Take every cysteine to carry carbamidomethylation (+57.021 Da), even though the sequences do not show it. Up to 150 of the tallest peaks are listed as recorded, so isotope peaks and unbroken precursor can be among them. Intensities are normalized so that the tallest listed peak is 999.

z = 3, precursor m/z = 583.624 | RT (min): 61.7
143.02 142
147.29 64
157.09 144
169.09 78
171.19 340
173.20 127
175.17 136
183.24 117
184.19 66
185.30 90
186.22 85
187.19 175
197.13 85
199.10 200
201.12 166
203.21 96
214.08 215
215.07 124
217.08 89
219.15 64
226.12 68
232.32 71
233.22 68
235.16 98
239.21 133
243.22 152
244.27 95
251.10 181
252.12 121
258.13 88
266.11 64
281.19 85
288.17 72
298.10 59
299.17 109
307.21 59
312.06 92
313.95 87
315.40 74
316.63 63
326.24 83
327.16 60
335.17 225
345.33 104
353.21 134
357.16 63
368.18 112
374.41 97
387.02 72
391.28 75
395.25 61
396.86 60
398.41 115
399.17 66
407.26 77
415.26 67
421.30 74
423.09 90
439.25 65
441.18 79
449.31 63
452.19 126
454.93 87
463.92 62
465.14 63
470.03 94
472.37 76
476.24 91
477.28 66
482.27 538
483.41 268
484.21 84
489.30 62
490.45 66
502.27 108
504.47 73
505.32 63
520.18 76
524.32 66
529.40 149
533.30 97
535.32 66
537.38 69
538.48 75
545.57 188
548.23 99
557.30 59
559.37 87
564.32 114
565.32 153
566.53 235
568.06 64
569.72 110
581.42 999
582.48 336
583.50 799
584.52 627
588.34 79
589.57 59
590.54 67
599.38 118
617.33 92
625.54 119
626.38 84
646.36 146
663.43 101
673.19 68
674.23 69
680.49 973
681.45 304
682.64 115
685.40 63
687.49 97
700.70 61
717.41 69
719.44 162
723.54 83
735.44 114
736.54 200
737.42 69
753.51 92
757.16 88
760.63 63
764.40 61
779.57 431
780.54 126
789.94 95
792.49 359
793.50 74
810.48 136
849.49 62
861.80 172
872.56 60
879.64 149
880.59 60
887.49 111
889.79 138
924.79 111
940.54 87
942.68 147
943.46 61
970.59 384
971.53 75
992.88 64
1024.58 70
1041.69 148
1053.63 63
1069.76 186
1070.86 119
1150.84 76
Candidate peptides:
1) EALREPGGCVVVFCR, probability 99%
Mods: only the fixed ones
Bonds covered: 10 of 14
Source protein: RNA helicase (DR_0335, Q9RXH8)
Protein positions: 281-295
Order taken from the database: E1-A2, L3-E5, G8-C9
Interpreted peaks:
173.20 → a2
175.17 → y1
183.24 → b2-H2O
201.12 → b2
335.17 → y2
482.27 → y3
581.42 → y4
582.48 → y4 M+1
599.38 → b5
680.49 → y5
681.45 → y5 M+1
753.51 → b7
779.57 → y6
780.54 → y6 M+1
792.49 → b8-H2O
793.50 → b8-H2O M+1
810.48 → b8 or y14++
970.59 → b9
971.53 → b9 M+1
1053.63 → y9
1069.76 → b10
1070.86 → b10 M+1

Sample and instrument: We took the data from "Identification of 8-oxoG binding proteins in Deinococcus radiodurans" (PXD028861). Sample: Deinococcus radiodurans R1 = ATCC 13939 = DSM 20539. Sample conditions: strain: R1 (ATCC 13939); material: whole-cell lysate; genotype: wild type; treatment: 8-oxoG-modified RNA bait; medium: TGY; time: harvested at OD600 0.8; extract: RNA affinity pull-down eluate. Digestion protease: trypsin. Fragmented by HCD. The fragment scans are low resolution (about ±0.5 m/z).